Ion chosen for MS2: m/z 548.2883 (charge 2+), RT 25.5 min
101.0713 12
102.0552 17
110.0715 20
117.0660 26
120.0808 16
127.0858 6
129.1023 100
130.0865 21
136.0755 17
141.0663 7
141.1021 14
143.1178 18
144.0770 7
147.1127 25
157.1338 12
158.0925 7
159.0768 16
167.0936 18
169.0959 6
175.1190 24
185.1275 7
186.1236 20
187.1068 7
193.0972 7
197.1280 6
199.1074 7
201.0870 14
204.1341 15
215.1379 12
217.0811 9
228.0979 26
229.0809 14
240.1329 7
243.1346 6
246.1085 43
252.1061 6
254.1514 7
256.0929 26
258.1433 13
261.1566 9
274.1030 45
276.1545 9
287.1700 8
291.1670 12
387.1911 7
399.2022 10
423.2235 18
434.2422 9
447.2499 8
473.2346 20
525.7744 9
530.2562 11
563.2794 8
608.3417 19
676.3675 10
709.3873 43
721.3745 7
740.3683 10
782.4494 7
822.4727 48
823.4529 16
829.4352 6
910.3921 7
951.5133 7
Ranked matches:
#1 (+57.02)-SELTGKFEK [0.80]
#2 SE(+57.02)LTGKFEK [0.10]
Fragment assignments (top candidate): 102.0552 [Imm-E] | 117.0660 [a1] | 120.0808 [Imm-F] | 129.1023 [y1-H2O] | 130.0865 [y1-NH3] | 147.1127 [y1] | 246.1085 [a2] | 256.0929 [b2-H2O] | 258.1433 [y2-H2O] | 274.1030 [b2] | 276.1545 [y2] | 287.1700 [internal TGK] | 387.1911 [b3] | 423.2235 [y3] | 434.2422 [internal TGKF] | 608.3417 [y5] | 709.3873 [y6] | 822.4727 [y7] | 951.5133 [y8]

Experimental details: Taxonomy: Equus caballus. Conditions of this sample: material: embryo (conceptus). Cleaved with trypsin. MS2 spectra: HCD, acquired on Q Exactive HF.